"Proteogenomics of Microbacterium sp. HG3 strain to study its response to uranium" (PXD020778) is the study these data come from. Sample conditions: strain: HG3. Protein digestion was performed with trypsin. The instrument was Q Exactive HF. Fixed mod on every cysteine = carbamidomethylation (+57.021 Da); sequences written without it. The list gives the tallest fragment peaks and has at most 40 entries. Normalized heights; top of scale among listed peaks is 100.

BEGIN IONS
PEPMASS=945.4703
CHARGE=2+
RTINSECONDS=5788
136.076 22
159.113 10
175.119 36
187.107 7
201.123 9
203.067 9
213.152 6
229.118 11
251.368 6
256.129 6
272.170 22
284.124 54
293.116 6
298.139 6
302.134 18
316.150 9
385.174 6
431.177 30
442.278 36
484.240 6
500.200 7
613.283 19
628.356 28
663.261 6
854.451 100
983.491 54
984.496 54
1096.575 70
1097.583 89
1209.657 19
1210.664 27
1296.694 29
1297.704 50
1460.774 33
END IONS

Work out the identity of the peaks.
{"y(1)": 175.12, "y(4)": 442.28, "y(5)": 628.36, "y(7)": 854.45, "y(8)": 983.49, "y(9)": 1096.58, "y(10)": 1209.66, "y(11)": 1296.69, "b(2)": 203.07, "b(3)": 302.13, "b(4)": 431.18, "b(3)-H2O": 284.12, "b(6)-H2O": 663.26, "internal SV-CO": 159.11, "internal SV": 187.11, "internal SI": 201.12, "internal VE": 229.12, "internal SVE-H2O": 298.14, "internal SVE": 316.15, "Y immonium": 136.08, "y(8) iso1": 984.50, "y(9) iso1": 1097.58, "y(10) iso1": 1210.66}

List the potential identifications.
DSVEYSIIEPEWPAVR
Certainty: 99%
Other candidates: nothing close